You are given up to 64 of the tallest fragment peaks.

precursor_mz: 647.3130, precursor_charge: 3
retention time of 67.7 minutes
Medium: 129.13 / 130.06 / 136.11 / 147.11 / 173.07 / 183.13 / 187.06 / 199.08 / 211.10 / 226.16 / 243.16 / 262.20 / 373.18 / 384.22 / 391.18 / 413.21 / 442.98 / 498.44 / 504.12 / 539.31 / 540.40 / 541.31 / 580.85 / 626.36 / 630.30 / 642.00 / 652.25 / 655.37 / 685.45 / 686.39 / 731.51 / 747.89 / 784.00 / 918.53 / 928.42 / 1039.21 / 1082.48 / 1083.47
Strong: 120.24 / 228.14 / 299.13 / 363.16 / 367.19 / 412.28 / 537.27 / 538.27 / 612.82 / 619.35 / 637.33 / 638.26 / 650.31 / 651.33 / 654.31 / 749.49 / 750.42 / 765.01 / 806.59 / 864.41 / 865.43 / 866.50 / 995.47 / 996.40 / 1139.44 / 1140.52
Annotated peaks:
m/z 147.11: y1
m/z 262.20: y2
m/z 363.16: y3
m/z 537.27: y4
m/z 650.31: y5
m/z 749.49: y6
m/z 864.41: y7
m/z 995.47: y8
m/z 498.44: y8^2+
m/z 1082.48: y9
m/z 1139.44: y10
m/z 765.01: y13^2+
m/z 228.14: b2
m/z 299.13: b3
m/z 412.28: b4
m/z 654.31: b6
m/z 129.13: y1-H2O
m/z 211.10: b2-NH3
m/z 384.22: a4
m/z 626.36: a6
m/z 120.24: imm. F
m/z 651.33: y5 isotope
m/z 655.37: b6 isotope
m/z 865.43: y7 isotope
m/z 1140.52: y10 isotope
Hits:
#1 LNAIQNFGSMDVLC(+71.04)TDK (90%)
Mods: propionamide on C14
Calculated mass: 1938.9179 Da
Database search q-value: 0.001
Measured neutral mass: 1938.917 Da
Order not fixed by the main ion series: L1-N2, Q5-N6

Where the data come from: Cleaved with trypsin. Fragment spectra were generated by HCD and measured on Orbitrap Fusion. Fragment masses are of low resolution, good to about 0.5 m/z.